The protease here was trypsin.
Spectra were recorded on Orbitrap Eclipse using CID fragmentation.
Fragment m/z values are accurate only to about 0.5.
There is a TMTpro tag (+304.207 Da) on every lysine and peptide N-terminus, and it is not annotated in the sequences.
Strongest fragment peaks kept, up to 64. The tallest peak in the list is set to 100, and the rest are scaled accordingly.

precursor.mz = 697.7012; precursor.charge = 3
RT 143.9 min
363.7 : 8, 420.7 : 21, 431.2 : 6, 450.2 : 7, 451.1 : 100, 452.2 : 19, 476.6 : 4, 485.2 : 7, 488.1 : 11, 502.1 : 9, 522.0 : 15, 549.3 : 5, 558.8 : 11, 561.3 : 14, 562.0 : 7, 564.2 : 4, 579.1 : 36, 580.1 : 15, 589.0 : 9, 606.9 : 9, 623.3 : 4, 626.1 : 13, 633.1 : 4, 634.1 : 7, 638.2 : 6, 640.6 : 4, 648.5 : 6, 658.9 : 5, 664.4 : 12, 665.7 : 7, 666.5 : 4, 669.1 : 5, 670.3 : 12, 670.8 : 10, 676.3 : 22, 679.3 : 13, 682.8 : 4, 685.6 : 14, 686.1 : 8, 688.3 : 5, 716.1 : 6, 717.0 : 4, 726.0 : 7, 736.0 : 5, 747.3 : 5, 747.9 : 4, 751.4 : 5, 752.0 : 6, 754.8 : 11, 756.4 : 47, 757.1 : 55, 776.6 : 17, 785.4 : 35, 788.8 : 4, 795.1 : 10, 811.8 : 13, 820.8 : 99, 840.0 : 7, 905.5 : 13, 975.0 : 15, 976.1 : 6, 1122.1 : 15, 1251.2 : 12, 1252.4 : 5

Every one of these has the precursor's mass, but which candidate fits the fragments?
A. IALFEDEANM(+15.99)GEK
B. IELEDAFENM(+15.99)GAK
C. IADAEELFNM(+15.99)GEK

The answer is B. b and y ion matches: 7 for A, 13 for B and 3 for C.

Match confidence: secure
Assignments:
* 451.1 = y1
* 820.8 = b12^2
* 757.1 = b10^2
* 579.1 = y3
* 785.4 = b11^2
* 420.7 = y5^2
* 452.2 = y1 iso1
* 580.1 = y3 iso1
* 522.0 = y2
* 1122.1 = b7
* 975.0 = b6
* 561.3 = b7^2
* 626.1 = b8^2
* 1251.2 = b8
* 488.1 = b6^2
* 558.8 = y7^2
* 726.0 = y4
* 840.0 = y5
* 976.1 = b6 iso1
* 716.1 = y10^2
* 1252.4 = b8 iso1